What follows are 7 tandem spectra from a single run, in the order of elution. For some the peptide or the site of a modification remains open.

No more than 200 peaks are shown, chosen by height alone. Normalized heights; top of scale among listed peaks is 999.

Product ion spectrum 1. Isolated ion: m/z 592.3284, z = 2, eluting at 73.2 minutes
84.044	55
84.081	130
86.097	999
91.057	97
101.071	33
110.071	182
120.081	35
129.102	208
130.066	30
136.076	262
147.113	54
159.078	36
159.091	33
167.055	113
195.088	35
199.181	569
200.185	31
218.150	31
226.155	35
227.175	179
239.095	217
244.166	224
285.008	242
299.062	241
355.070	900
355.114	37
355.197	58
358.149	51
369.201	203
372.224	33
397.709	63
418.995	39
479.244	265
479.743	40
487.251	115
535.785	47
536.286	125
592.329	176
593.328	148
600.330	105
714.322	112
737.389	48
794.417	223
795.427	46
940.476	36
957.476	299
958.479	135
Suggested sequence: ILYGHLDQPK [99%]
Identified fragments: immonium Q-NH3 (84.044) | immonium K-NH3 (84.081) | immonium L/I (86.097) | immonium Q (101.071) | immonium H (110.071) | y1-H2O+ (129.102) | immonium Y (136.076) | y1+ (147.113) | int GH (195.088) | a2+ (199.181) | a2+ isotope (200.185) | y2-H2O+ (226.155) | b2+ (227.175) | y2+ (244.166) | y3-NH3+ (355.197) | int YGH (358.149) | y6++ (369.201) | y3+ (372.224) | y7++ (397.709) | y8++ (479.244) | y8++ isotope (479.743) | y4+ (487.251) | y9++ (535.785) | parent++ (592.329) | y5+ (600.330) | y6+ (737.389) | y7+ (794.417) | y7+ isotope (795.427) | b8+ (940.476) | y8+ (957.476) | y8+ isotope (958.479)

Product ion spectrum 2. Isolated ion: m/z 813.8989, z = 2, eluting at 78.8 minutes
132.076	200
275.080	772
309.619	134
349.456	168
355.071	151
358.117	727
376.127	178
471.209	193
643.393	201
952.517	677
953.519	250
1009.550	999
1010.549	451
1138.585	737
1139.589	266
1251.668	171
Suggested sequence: NC(cam)TIEGPPDQVAVAR [90%]
Identified fragments: b2+ (275.080) | b3-H2O+ (358.117) | b3+ (376.127) | b4-H2O+ (471.209) | y6+ (643.393) | y9+ (952.517) | y9+ isotope (953.519) | y10+ (1009.550) | y10+ isotope (1010.549) | y11+ (1138.585) | y11+ isotope (1139.589) | y12+ (1251.668)

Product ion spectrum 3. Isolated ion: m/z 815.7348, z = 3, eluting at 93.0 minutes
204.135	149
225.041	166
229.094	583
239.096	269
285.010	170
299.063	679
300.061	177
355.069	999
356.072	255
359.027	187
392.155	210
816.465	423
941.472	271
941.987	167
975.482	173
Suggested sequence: NNYATPYLQDKHFGSTAYAVGK [60%]
Identified fragments: y2+ (204.135) | b2+ (229.094) | b3+ (392.155) | y17++ (941.472)

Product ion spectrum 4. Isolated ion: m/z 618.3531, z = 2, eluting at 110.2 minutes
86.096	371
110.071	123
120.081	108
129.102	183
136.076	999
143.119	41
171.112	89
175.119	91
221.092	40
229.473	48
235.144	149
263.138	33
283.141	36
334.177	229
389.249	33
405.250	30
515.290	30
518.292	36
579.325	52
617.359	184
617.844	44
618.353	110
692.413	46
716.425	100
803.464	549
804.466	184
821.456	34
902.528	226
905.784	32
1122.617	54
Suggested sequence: LGYVSVVETLR [99%]
Identified fragments: immonium L/I (86.096) | immonium Y (136.076) | a2+ (143.119) | b2+ (171.112) | y1+ (175.119) | int GY (221.092) | int YV-CO (235.144) | int YV (263.138) | b3+ (334.177) | y3+ (389.249) | y4+ (518.292) | parent++ (618.353) | y6+ (716.425) | y7+ (803.464) | y7+ isotope (804.466) | y8+ (902.528) | y10+ (1122.617)

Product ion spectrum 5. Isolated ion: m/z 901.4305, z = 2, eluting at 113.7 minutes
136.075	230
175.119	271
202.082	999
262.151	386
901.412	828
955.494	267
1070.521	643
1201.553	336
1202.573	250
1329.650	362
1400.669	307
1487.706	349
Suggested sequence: SNLSAQMDGQTFFLSR [99%]
Identified fragments: y1+ (175.119) | b2+ (202.082) | y2+ (262.151) | y8+ (955.494) | y9+ (1070.521) | y10+ (1201.553) | y11+ (1329.650) | y12+ (1400.669) | y13+ (1487.706)

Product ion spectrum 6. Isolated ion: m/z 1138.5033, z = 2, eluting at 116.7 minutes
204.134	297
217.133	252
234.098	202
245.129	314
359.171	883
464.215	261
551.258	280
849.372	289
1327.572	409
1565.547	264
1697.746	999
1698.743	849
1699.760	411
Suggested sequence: GYPFNPC(cam)LTQDNYLEMEGK [60%]
Identified fragments: y2+ (204.134) | int PF-CO (217.133) | int PF (245.129) | int PFN (359.171) | y4+ (464.215) | y14++ (849.372) | y11+ (1327.572) | y14+ (1697.746) | y14+ isotope (1698.743) | y14+ 2nd isotope (1699.760)

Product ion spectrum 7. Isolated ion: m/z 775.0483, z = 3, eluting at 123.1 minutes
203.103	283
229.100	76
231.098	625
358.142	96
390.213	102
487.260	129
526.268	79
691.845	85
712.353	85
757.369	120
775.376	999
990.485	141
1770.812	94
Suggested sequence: TELPMEQLLNISSHDQPQSR [60%]
Identified fragments: a2+ (203.103) | int PM (229.100) | b2+ (231.098) | int PME (358.142) | y3+ (390.213) | y4+ (487.260) | y17++ (990.485)

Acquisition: Species of origin: Caenorhabditis elegans. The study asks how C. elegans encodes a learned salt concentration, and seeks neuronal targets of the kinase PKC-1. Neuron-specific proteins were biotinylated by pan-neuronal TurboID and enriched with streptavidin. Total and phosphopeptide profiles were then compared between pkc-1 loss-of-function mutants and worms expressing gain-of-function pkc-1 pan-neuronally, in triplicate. The sample: material: whole animals, neuronal proteins labelled by TurboID; genotype: pkc-1(nj3) loss of function; pan-neuronal TurboID; time: young adult; extract: streptavidin-enriched proteins, total peptides. Proteolysis was carried out with trypsin. MS2 spectra: HCD, acquired on Q Exactive HF.